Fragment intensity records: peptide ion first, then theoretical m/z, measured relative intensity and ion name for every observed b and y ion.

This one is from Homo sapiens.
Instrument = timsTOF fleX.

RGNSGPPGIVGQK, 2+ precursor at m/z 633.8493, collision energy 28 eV
	431.261=699 (y4)
	472.226=999 (b5)
	569.279=575 (b6)
	723.353=112 (b8)
	795.472=599 (y8)
	836.437=375 (b9)
	935.506=662 (b10)
	992.527=112 (b11)
	1120.586=312 (b12)

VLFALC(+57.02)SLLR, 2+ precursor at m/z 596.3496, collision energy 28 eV
	488.319=212 (y4)
	544.349=807 (b5)
	648.350=676 (y5)
	704.380=525 (b6)
	761.434=404 (y6)
	832.471=827 (y7)
	979.539=999 (y8)

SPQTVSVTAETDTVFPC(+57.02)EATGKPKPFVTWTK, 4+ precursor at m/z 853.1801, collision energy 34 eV
	414.198=344 (b4)
	513.267=620 (b5)
	535.287=735 (y4)
	695.398=999 (y12^2)
	699.367=723 (b7)
	800.415=792 (b8)
	875.453=700 (y15^2)
	923.980=666 (y16^2)
	997.514=517 (y17^2)
	1000.495=517 (b10)
	1155.085=448 (y20^2)
	1205.609=551 (y21^2)
	1305.649=574 (y23^2)
	1317.617=299 (b13)

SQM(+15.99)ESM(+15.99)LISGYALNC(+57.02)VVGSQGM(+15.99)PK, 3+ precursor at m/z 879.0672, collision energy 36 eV
	663.313=482 (y6)
	720.334=79 (y7)
	726.243=307 (b6)
	819.403=500 (y8)
	842.395=999 (y16^2)
	952.411=386 (b8)
	1192.545=96 (y11)
	1259.528=412 (b11)

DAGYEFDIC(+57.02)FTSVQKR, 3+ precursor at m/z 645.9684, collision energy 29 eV
	244.093=763 (b3)
	536.199=526 (b5)
	700.853=859 (y11^2)
	765.375=945 (y12^2)
	846.906=677 (y13^2)
	865.489=247 (y7)
	875.417=999 (y14^2)
	1025.520=215 (y8)

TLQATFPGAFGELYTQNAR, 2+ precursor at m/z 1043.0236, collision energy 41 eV
	414.235=452 (b4)
	515.282=773 (b5)
	589.305=999 (y5)
	662.351=358 (b6)
	752.369=811 (y6)
	816.425=942 (b8)
	887.462=245 (b9)
	1034.531=547 (b10)
	1051.517=773 (y9)
	1198.585=189 (y10)
	1269.622=528 (y11)
	1423.696=999 (y13)
	1496.742=471 (b14)

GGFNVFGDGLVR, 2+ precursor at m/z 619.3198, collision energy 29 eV
	376.162=648 (b4)
	444.293=428 (y4)
	475.230=110 (b5)
	559.320=516 (y5)
	616.341=593 (y6)
	622.298=626 (b6)
	679.320=560 (b7)
	763.410=999 (y7)
	862.478=395 (y8)
	976.521=516 (y9)
	1063.521=252 (b11)

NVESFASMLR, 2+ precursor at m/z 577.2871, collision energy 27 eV
	343.161=308 (b3)
	506.276=166 (y4)
	577.313=524 (y5)
	648.299=541 (b6)
	724.381=350 (y6)
	735.331=341 (b7)
	811.413=383 (y7)
	940.456=999 (y8)

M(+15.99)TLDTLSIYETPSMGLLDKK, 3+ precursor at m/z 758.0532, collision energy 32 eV
	275.208=547 (y2)
	362.174=190 (b3)
	494.778=999 (y9^2)
	545.302=634 (y10^2)
	609.824=769 (y11^2)
	616.403=214 (y5)
	673.424=389 (y6)
	691.333=301 (b6)
	691.355=71 (y12^2)
	778.365=571 (b7)
	791.413=507 (y14^2)
	804.465=516 (y7)
	847.955=682 (y15^2)
	891.449=270 (b8)
	891.497=412 (y8)
	898.479=626 (y16^2)
	955.993=452 (y17^2)
	988.550=444 (y9)
	1012.535=539 (y18^2)
	1054.513=71 (b9)
	1063.058=396 (y19^2)
	1089.597=151 (y10)
	1183.555=166 (b10)
	1218.640=238 (y11)
	1284.603=87 (b11)
	1381.703=254 (y12)
	1494.787=341 (y13)

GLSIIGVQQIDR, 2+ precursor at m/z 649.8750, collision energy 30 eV
	371.229=459 (b4)
	541.334=792 (b6)
	659.347=413 (y5)
	758.416=459 (y6)
	768.461=655 (b8)
	815.437=999 (y7)
	928.521=126 (y8)
	1041.605=103 (y9)
	1128.637=287 (y10)

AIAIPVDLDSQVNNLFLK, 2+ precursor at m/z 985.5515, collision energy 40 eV
	256.166=999 (b3)
	369.250=912 (b4)
	466.302=837 (b5)
	520.349=537 (y4)
	565.371=487 (b6)
	634.392=575 (y5)
	748.435=587 (y6)
	908.509=649 (b9)
	975.562=687 (y8)
	1062.594=450 (y9)
	1177.621=375 (y10)
	1601.853=312 (y14)

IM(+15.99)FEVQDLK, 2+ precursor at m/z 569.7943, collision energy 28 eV
	261.127=731 (b2)
	375.224=573 (y3)
	408.195=487 (b3)
	503.282=987 (y4)
	537.238=256 (b4)
	602.351=548 (y5)
	636.306=999 (b5)
	731.393=524 (y6)
	764.365=378 (b6)
	878.462=743 (y7)
	879.392=475 (b7)
	1025.497=524 (y8)

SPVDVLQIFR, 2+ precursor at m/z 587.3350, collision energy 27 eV
	322.187=402 (y2)
	399.187=439 (b4)
	435.271=396 (y3)
	498.256=384 (b5)
	563.330=999 (y4)
	611.340=451 (b6)
	676.414=201 (y5)
	739.398=146 (b7)
	775.482=390 (y6)
	852.483=61 (b8)
	890.509=201 (y7)
	989.578=317 (y8)
	999.551=55 (b9)